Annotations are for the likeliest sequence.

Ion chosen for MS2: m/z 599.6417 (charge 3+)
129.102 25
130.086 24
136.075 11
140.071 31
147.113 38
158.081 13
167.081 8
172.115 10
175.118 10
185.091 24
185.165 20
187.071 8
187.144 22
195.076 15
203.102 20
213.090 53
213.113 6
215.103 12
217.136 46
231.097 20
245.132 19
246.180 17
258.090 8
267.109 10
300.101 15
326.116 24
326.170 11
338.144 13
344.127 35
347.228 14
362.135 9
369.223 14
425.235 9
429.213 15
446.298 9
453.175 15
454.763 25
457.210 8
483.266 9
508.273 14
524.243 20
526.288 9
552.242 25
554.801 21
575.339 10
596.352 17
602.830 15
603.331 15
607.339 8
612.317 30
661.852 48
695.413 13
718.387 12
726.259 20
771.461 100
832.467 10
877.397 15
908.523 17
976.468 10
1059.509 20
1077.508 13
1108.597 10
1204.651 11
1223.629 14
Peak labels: y7+ 771.461, b2-H2O+ 213.090, y12++ 661.852, internal MI-CO 217.136, y1+ 147.113, b3-H2O+ 344.127, y11++ 612.317, y1-H2O+ 129.102, y8++ 454.763, y1-NH3+ 130.086, y10++ 554.801, b2+ 231.097, a2+ 203.102, internal MI 245.132, y2+ 246.180, y8+ 908.523, internal DAEH 453.175, y11+ 1223.629, y3+ 347.228, internal AEH 338.144, internal VD 215.103, y13++ 718.387, internal PVE 326.170, y5+ 575.339, internal EH 267.109, y10+ 1108.597, internal PVEVT 526.288, y4+ 446.298, internal PVEV 425.235, b3+ 362.135, b4-H2O+ 457.210, internal DA 187.071
Potential peptides:
- ETMIVDAEHPVEVTVK	99%
Mods: none
Error: +0.4 ppm
Explained intensity: 60%
Backbone bonds with an ion: 12 of 15
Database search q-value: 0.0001
Protein match: Complement component C3 (DPMN_128616, A0A9D4H4B5)
Neutral mass: 1795.903 Da

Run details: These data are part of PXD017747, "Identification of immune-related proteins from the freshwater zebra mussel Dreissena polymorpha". organism=Dreissena polymorpha. Proteins were cut into peptides with trypsin. Acquisition was done on Q Exactive HF.